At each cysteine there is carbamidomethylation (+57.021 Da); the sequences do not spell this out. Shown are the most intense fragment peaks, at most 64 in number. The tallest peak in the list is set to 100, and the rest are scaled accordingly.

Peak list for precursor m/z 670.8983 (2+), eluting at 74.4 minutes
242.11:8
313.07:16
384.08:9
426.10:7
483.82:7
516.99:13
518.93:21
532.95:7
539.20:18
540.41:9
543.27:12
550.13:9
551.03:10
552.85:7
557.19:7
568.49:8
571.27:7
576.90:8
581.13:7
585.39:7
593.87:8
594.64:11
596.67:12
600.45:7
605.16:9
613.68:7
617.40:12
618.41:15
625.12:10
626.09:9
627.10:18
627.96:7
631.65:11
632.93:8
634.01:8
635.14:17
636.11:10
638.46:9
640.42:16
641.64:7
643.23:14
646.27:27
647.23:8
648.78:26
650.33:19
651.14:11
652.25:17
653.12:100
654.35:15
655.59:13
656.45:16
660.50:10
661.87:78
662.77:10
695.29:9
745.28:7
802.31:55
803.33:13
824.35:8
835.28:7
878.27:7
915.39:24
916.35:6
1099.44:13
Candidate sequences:
- LQALLGVEQTIR [0.99]
Mods: none; Molecular formula: C59H105N17O18; Calculated monoisotopic mass: 1339.7823 Da; Error: -0.2 ppm; Share of listed intensity explained: 32%; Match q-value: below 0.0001; Taxon: Escherichia coli
Peak labels: 242.11 b2, 313.07 b3, 426.10 b4, 539.20 b5, 646.27 y5, 647.23 y5 M+1, 661.87 parent-H2O(2+), 695.29 b7, 745.28 y6, 802.31 y7, 803.33 y7 M+1, 824.35 b8, 915.39 y8, 916.35 y8 M+1, 1099.44 y10

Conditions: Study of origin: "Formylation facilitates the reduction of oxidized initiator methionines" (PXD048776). Organism(s): Escherichia coli. Recorded for this sample: method: C18 nanoLC, Orbitrap Fusion Lumos, positive mode, DDA CID. Proteins were subjected to digestion with trypsin. The spectra were recorded with CID fragmentation. The fragment scans are low resolution (about ±0.5 m/z).